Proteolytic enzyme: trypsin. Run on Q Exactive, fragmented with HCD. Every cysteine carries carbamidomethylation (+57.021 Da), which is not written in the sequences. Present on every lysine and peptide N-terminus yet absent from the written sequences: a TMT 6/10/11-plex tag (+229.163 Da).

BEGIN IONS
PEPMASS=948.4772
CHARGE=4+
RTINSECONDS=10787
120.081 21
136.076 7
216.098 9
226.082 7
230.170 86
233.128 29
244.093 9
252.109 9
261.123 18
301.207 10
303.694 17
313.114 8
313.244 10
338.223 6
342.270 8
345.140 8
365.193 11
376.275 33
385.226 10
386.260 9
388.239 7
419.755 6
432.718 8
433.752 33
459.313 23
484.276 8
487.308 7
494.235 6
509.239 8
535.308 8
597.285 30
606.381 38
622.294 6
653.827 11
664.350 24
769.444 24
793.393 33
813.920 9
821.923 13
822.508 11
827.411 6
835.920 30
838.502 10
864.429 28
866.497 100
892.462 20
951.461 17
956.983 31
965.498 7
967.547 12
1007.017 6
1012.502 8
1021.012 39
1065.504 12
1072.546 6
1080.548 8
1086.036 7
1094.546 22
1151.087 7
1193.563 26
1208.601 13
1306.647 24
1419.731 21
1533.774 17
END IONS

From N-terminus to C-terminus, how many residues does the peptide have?
28 amino acid residues.

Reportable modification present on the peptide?
Yes, list oxidation on M27.

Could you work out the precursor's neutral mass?
Subtract 1.00728 from the m/z and multiply the result by 4: 3789.880 Da.

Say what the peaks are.
- y1 +K, 376.275
- b1 +A, 301.207
- b2 +S, 388.239
- b3 +F, 535.308
- b4 +E, 664.350
- b5 +E, 793.393
- b6 +A, 864.429
- b7 +S, 951.461
- b8 +N, 1065.504
- b9 +Q, 1193.563
- b10 +L, 1306.647
- b11 +I, 1419.731
- b12 +N, 1533.774
- b13²⁺ +H, 835.920
- b14²⁺ +I, 892.462
- b15²⁺ +E, 956.983
- b16²⁺ +Q, 1021.012
- b17²⁺ +F, 1094.546
- b18²⁺ +L, 1151.087
- b19²⁺ +D, 1208.601
- y2-CH4SO, 459.313
- y3-CH4SO, 606.381
- y4-CH4SO, 769.444
- y5-CH4SO, 866.497
- y6-CH4SO, 967.547
- b13-NH3²⁺, 827.411
- b16-NH3²⁺, 1012.502
- b17-NH3²⁺, 1086.036
- int TN, 216.098
- int NE-H2O, 226.082
- int PY-CO, 233.128
- int NE, 244.093
- int NH, 252.109
- int PY, 261.123
- int TNE, 345.140
- int INH, 365.193
- int NHIE, 494.235
- int TPYF, 509.239
- imm(F), 120.081
- imm(Y), 136.076
- cleaved tag, 230.170

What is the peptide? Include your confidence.
ASFEEASNQLINHIEQFLDTNETPYFM[Oxidation]K, 0.90